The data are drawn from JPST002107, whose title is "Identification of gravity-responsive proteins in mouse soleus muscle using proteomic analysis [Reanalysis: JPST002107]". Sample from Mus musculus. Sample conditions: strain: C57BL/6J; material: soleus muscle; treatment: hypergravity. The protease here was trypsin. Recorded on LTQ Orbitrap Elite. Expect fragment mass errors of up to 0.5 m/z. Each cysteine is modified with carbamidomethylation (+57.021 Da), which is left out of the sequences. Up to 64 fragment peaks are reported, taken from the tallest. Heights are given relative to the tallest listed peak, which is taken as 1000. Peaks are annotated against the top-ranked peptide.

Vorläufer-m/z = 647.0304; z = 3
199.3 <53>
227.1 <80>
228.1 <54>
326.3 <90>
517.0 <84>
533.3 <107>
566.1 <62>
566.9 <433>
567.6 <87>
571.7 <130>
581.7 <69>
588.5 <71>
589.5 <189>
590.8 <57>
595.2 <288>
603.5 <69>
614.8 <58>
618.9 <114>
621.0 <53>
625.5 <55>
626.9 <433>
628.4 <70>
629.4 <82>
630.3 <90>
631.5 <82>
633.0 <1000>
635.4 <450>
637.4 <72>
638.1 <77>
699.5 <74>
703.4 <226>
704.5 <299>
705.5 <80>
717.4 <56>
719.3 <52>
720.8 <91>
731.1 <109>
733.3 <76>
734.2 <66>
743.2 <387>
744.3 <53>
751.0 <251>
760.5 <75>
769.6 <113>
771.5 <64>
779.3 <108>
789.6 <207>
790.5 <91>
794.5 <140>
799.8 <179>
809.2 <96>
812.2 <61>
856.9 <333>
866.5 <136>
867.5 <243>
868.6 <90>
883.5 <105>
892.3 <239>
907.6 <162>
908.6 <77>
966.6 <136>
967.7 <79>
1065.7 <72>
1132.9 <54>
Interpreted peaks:
760.5 → y6
907.6 → y7 +F
566.9 → y9(2+) +PK
635.4 → y10(2+) +H
699.5 → y11(2+) +K
743.2 → y12(2+) +S
799.8 → y13(2+) +L
533.3 → y13(3+)
856.9 → y14(2+) +N
571.7 → y14(3+)
892.3 → y15(2+) +A
595.2 → y15(3+)
517.0 → b9(2+)
908.6 → y7 M+1
Ranked matches:
  (+43.01)-LANLSKHPKFEEILTR [75%]
Neutral mass: 1938.069 Da